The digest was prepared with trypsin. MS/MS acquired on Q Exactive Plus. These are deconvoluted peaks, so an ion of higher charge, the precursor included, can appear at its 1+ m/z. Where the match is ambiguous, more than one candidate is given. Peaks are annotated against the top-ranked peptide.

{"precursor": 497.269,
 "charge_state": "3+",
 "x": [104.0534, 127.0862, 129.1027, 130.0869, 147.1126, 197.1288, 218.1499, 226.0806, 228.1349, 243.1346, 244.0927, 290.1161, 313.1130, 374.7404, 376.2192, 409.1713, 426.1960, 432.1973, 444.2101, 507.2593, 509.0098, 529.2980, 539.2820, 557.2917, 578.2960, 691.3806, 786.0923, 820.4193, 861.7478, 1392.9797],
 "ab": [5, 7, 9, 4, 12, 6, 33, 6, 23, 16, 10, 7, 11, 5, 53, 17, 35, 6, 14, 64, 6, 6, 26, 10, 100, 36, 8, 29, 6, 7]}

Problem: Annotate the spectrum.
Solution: y1 = 147.1126, y2 = 218.1499, y4 = 376.2192, y5 = 507.2593, y6 = 578.2960, y7 = 691.3806, y8 = 820.4193, b2 = 228.1349, b4 = 444.2101, b5 = 557.2917, y1-H2O = 129.1027, y1-NH3 = 130.0869, b4-H2O = 426.1960, b5-H2O = 539.2820, a5 = 529.2980, internal NE-H2O = 226.0806, internal IE = 243.1346, internal NE = 244.0927, internal AMS = 290.1161, M immonium = 104.0534

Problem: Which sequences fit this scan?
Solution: LNESIIEIAMSAAK
Probability: 0.99

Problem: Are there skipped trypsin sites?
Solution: The peptide contains none.

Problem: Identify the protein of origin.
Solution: Acetoacetyl-CoA thiolase (NVIE_020330, A0A060HM92), residues 18 to 31.

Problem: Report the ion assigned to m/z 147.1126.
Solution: At m/z 147.1126: y1, corresponding to the last residue (K), charge 1+.

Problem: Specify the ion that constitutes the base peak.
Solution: m/z 578.2960: y6, the last 6 residues (AMSAAK), charge 1+.